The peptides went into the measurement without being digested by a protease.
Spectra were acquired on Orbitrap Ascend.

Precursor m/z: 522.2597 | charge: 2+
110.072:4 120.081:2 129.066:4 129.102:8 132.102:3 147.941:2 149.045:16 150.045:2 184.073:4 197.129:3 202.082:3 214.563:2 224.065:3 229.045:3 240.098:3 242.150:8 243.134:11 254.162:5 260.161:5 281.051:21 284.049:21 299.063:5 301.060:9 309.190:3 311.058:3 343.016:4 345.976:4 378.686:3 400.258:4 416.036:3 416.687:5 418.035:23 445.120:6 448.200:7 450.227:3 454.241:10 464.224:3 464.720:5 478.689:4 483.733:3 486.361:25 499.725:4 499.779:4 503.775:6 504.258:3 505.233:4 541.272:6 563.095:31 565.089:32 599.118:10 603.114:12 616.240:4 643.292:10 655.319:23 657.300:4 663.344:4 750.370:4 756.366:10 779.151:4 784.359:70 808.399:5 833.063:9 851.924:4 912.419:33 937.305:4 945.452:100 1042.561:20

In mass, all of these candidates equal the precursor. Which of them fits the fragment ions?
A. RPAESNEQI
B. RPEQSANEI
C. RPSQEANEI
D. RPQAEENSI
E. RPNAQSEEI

A
The matched b and y ions number 8 for A, 3 for B, 3 for C, 3 for D and 3 for E.

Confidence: 99%
Annotated peaks: y1 at 132.10, y2 at 260.16, b2 at 254.16, b4 at 454.24, b5 at 541.27, b6 at 655.32, b7 at 784.36, b8 at 912.42, y2-H2O at 242.15, y2-NH3 at 243.13, b8-NH3²⁺ at 448.20, a7 at 756.37